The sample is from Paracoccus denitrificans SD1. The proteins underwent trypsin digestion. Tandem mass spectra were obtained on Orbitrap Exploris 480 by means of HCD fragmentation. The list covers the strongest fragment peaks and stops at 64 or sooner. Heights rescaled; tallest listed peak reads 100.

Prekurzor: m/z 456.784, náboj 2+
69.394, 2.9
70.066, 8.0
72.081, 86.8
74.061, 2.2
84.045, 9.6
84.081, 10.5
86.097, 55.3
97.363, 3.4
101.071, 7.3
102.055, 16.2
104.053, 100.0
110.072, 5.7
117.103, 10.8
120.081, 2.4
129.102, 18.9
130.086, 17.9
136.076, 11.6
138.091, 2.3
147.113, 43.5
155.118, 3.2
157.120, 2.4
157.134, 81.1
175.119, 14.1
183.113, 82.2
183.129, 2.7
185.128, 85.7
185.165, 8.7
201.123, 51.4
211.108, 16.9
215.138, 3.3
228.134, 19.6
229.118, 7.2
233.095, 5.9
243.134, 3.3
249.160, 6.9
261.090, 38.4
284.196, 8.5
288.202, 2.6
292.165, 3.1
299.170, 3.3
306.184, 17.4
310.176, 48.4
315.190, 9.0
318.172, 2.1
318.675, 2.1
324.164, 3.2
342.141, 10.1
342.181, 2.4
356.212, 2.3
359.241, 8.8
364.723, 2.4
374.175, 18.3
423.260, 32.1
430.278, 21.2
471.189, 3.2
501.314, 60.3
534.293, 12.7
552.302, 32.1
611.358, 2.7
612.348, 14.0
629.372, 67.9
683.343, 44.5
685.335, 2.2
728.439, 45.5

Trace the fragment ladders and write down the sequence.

Neutral mass 911.553 Da (precursor m/z 456.784, 2+).

y series from the C-terminal end, starting value H2O + H+ (19.018):
y1 175.119: +156.101 = R
y2 288.202: +113.083 = L/I
y3 359.241: +71.039 = A
y4 430.278: +71.037 = A
y5 501.314: +71.036 = A
y6 629.372: +128.058 = Q
y7 728.439: +99.067 = V
Last y -> MH+ (whole peptide): 184.12 = a mass that would fit A + L/I

b ions in order from the N-terminus, measured from a proton (1.007):
b2 185.128: +184.121 = a mass that would fit A + L/I
b3 284.196: +99.068 = V

Putting the steps together: [184.121]VQAAALR. This is not a full sequence. I and L are not distinguished.

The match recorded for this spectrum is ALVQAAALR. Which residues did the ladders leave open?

The gap of 184.121 is AL, calculated 184.121.
Whole peptide: calculated 911.555 Da, measured 911.553.

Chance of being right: 99%
Annotated peaks: 175.119 y(1)+, 288.202 y(2)+, 359.241 y(3)+, 430.278 y(4)+, 501.314 y(5)+, 629.372 y(6)+, 315.190 y(6)++, 728.439 y(7)+, 364.723 y(7)++, 185.128 b(2)+, 284.196 b(3)+, 612.348 y(6)-NH3+, 356.212 y(7)-NH3++, 157.134 a(2)+, 228.134 internal VQ, 299.170 internal VQA, 72.081 imm. V, 84.045 imm. Q-NH3, 86.097 imm. L/I, 101.071 imm. Q